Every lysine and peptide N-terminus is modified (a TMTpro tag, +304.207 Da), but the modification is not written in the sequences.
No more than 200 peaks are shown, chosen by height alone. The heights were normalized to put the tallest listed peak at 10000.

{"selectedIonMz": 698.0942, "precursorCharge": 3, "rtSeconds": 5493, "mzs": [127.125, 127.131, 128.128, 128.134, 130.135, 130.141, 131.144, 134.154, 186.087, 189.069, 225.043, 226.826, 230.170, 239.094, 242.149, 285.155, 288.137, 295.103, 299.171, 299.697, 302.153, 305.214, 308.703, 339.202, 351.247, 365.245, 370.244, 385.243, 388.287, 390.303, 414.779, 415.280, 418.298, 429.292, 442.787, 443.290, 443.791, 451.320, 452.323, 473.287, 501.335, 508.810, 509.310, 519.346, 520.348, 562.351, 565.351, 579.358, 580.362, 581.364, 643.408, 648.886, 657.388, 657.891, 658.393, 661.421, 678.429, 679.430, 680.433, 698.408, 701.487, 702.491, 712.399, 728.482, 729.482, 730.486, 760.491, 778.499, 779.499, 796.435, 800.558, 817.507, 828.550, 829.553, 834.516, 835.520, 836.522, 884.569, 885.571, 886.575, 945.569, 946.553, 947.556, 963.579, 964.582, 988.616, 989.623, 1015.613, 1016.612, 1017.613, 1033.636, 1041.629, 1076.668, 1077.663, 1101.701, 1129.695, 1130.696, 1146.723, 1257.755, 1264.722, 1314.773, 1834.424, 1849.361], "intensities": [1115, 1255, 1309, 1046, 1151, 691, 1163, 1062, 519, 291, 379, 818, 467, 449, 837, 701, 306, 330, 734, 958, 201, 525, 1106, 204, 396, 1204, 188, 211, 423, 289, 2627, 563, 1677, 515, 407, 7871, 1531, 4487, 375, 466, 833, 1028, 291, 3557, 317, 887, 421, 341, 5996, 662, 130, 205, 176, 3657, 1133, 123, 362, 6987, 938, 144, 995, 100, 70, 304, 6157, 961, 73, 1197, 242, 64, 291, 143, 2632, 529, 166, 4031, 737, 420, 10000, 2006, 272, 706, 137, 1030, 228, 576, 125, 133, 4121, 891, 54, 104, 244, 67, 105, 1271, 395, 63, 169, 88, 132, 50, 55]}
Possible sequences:
  ITPIVGMLQGVVEK	very strong, 99%
Mods: only the fixed ones
Formula: C83[13C]14H168N18[15N]4O25S
Calculated mass: 2091.2623 Da
Cleavages seen: 12 of 13
Neutral mass: 2091.261 Da
Stretches of unproven order: P3-I4
Fragment annotation:
m/z 885.571: b6
m/z 679.430: y3
m/z 729.482: b4
m/z 580.362: y2
m/z 451.320: y1
m/z 1016.612: b7
m/z 835.520: y5
m/z 519.346: b2
m/z 828.550: b5
m/z 886.575: b6 M+1
m/z 418.298: b1
m/z 128.128: tag reporter
m/z 1129.695: b8
m/z 127.131: tag reporter
m/z 778.499: y4
m/z 131.144: tag reporter
m/z 130.135: tag reporter
m/z 127.125: tag reporter
m/z 134.154: tag reporter
m/z 128.134: tag reporter
m/z 963.579: y6
m/z 701.487: a4
m/z 730.486: b4 M+1
m/z 680.433: y3 M+1
m/z 1017.613: b7 M+1
m/z 562.351: y2-H2O
m/z 242.149: LQ internal
m/z 501.335: b2-H2O
m/z 836.522: y5 M+1
m/z 299.171: LQG internal
m/z 946.553: y6-NH3
m/z 285.155: QGV internal
m/z 130.141: tag reporter
m/z 581.364: y2 M+1
m/z 988.616: a7
m/z 829.553: b5 M+1
m/z 305.214: tag ion
m/z 186.087: QG internal
m/z 473.287: y6-H2O 2+
m/z 1130.696: b8 M+1
m/z 452.323: y1 M+1
m/z 520.348: b2 M+1
m/z 288.137: VGM internal
m/z 800.558: a5
m/z 189.069: GM internal
m/z 390.303: a1
m/z 945.569: y6-H2O
m/z 1076.668: y7
m/z 779.499: y4 M+1
m/z 964.582: y6 M+1
m/z 302.153: GML internal
m/z 1257.755: b9
m/z 817.507: y5-H2O
m/z 947.556: y6-NH3 M+1
m/z 1314.773: b10
m/z 989.623: a7 M+1
m/z 661.421: y3-H2O
m/z 1101.701: a8
m/z 702.491: a4 M+1
m/z 1264.722: y9
m/z 760.491: y4-H2O
m/z 1077.663: y7 M+1

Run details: Digested with trypsin. The data come from Orbitrap Fusion Lumos.